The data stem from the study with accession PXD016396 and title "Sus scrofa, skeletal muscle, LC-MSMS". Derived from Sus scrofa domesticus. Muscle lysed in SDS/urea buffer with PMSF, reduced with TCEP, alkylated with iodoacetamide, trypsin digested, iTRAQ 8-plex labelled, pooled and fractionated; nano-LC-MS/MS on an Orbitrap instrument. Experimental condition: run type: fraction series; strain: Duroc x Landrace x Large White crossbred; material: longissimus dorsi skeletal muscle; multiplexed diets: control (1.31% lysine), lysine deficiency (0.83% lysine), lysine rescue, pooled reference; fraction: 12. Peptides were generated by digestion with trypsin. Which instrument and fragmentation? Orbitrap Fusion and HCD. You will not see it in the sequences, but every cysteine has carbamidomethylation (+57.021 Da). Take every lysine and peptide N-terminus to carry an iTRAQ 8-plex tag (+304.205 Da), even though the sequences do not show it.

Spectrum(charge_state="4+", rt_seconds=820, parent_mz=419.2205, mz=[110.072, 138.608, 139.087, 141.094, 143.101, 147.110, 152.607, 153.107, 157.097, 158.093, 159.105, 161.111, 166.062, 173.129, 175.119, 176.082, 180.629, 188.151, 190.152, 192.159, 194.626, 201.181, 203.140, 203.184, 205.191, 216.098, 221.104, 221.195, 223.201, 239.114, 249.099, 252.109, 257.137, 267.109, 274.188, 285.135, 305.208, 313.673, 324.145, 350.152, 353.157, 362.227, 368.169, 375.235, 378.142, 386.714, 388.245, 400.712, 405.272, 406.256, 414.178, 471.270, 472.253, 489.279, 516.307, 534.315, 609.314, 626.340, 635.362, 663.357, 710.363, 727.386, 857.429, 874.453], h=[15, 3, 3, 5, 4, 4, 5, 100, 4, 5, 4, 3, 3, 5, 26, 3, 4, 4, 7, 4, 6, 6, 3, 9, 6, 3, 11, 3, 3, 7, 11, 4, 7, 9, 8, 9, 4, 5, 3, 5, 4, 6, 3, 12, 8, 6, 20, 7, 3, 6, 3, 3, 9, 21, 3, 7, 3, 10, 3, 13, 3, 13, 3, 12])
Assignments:
ion	m/z
y1	175.119
y2	274.188
y3	375.235
y4	489.279
y5	626.340
y5^2	313.673
y6	727.386
y7	874.453
b1	406.256
b2	534.315
b3	663.357
b4^2	400.712
y1-NH3	158.093
y4-H2O	471.270
y4-NH3	472.253
y5-NH3	609.314
y6-NH3	710.363
y7-NH3	857.429
b2-H2O	516.307
a3	635.362
internal THN	353.157
internal EHF	414.178
Imm-H	110.072
Hits:
1) TQEHFTHNTVR	0.99
Chemical formula: C65[13C]7H112N23[15N]O22; Cleavages seen: 10 of 10; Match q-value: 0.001; Observed mass: 1672.853 Da; Residues the ladder does not order: none